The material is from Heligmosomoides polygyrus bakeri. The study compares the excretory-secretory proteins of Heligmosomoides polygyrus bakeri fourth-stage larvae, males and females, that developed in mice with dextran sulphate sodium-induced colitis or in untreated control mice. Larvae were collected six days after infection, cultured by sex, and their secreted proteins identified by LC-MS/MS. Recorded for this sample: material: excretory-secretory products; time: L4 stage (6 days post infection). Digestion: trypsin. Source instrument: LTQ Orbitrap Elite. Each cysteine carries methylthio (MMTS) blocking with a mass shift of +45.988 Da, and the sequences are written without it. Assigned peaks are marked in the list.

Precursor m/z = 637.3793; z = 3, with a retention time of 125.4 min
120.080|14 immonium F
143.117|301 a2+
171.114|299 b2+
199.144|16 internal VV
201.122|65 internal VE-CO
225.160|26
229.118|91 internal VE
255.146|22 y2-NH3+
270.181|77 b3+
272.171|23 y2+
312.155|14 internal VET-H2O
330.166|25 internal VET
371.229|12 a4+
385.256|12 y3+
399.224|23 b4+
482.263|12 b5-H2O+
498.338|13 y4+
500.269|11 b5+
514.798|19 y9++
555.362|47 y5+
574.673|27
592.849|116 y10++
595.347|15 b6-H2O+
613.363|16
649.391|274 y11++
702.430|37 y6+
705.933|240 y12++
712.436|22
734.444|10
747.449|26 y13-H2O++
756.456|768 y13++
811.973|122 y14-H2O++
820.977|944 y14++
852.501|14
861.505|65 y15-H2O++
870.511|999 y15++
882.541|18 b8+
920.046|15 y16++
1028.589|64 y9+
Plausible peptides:
1. AVVETLLRPTQFGLIPR (99%)
Modified residues: none; Cleavages seen: 13 of 16; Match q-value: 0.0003; Source protein: PGM_PMM_IV domain-containing protein (HPBE_LOCUS11680, A0A183FU52); Taxon: Heligmosomoides polygyrus; Order not fixed by the main ion series: P9-Q11, P16-R17